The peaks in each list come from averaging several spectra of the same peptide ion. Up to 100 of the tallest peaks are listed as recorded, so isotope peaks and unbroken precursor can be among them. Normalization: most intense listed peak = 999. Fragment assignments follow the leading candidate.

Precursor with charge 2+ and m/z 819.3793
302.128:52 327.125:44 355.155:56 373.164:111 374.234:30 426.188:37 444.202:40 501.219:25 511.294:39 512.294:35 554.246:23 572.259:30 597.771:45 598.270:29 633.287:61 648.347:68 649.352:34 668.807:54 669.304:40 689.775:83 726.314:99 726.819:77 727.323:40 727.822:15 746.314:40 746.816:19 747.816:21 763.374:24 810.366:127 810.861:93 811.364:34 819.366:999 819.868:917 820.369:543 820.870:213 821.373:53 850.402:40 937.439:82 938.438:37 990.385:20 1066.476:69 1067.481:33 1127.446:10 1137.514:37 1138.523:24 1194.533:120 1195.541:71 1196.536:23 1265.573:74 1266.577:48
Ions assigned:
  302.128 b3
  355.155 b4-H2O
  373.164 b4
  374.234 y3
  426.188 b5-H2O
  444.202 b5
  501.219 b6
  511.294 y4
  554.246 b7-H2O
  572.259 b7
  597.771 y11^2
  598.270 y11^2 isotope
  633.287 y12^2
  648.347 y5
  649.352 y5 isotope
  668.807 y13^2
  669.304 y13^2 isotope
  689.775 b14^2
  726.314 y14^2
  726.819 y14^2 isotope
  727.323 y14^2 2nd isotope
  727.822 y14^2 3rd isotope
  746.314 b15^2
  746.816 b15^2 isotope
  763.374 y6
  810.366 precursor-H2O^2
  810.861 precursor-H2O^2 isotope
  811.364 precursor-H2O^2 2nd isotope
  819.366 precursor^2
  819.868 precursor^2 isotope
  820.369 precursor^2 2nd isotope
  820.870 precursor^2 3rd isotope
  850.402 y7
  937.439 y8
  938.438 y8 isotope
  990.385 b11
  1066.476 y9
  1067.481 y9 isotope
  1127.446 b12
  1137.514 y10
  1138.523 y10 isotope
  1194.533 y11
  1195.541 y11 isotope
  1196.536 y11 2nd isotope
  1265.573 y12
  1266.577 y12 isotope
Ranking:
1. SVDAAGAESSDHHNLK (99%)
Mods: none
Molecular formula: C66H104N22O27
Cleavages seen: 14 of 15
Stretches of unproven order: S1-V2

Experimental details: Organism of origin: Zea mays. Fragmentation by CID.